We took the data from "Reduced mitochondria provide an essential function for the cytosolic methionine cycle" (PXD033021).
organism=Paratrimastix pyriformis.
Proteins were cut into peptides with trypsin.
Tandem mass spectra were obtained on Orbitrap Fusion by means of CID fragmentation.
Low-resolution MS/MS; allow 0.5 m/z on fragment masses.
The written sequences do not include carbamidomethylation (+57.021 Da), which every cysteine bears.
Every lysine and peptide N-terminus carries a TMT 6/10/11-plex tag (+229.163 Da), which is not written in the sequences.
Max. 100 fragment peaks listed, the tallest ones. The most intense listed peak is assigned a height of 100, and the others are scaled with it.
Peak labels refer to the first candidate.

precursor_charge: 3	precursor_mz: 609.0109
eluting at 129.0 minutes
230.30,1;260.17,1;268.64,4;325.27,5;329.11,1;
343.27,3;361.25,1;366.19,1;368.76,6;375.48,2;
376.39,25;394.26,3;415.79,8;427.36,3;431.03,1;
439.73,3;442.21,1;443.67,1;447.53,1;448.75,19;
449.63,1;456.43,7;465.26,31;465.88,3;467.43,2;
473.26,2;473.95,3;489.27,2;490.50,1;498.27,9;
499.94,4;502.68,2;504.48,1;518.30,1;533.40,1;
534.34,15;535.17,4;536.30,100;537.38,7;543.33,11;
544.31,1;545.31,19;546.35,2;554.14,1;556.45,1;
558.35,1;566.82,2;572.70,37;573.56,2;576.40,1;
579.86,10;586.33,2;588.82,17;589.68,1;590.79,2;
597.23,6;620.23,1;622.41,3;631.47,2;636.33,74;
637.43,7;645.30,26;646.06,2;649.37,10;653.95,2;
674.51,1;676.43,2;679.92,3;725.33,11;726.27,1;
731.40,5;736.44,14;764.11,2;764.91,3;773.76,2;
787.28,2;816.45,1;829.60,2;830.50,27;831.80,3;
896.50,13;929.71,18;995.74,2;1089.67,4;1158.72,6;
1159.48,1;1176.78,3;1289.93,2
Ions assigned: 376.39: y1 | 536.30: y2 | 268.64: y2²⁺ | 649.37: y3 | 325.27: y3²⁺ | 736.44: y4 | 368.76: y4²⁺ | 896.50: y5 | 448.75: y5²⁺ | 498.27: y6²⁺ | 343.27: b1 | 543.33: b3 | 731.40: b5 | 830.50: b6 | 415.79: b6²⁺ | 929.71: b7 | 465.26: b7²⁺ | 1089.67: b8 | 545.31: b8²⁺ | 1176.78: b9 | 588.82: b9²⁺ | 645.30: b10²⁺ | 725.33: b11²⁺ | 1158.72: b9-H2O | 579.86: b9-H2O²⁺ | 636.33: b10-H2O²⁺ | 537.38: y2+i | 544.31: b3+i
Peptide call: ILSMGVVCSLCK, firm, 99%
Calculated monoisotopic mass: 1824.0077 Da
Precursor error: +1.7 ppm
Bond coverage: 9 of 11
Source protein: Eukaryotic translation initiation factor (PAPYR_2185, A0ABQ8UW51)
Species: Paratrimastix pyriformis
Observed mass: 1824.011 Da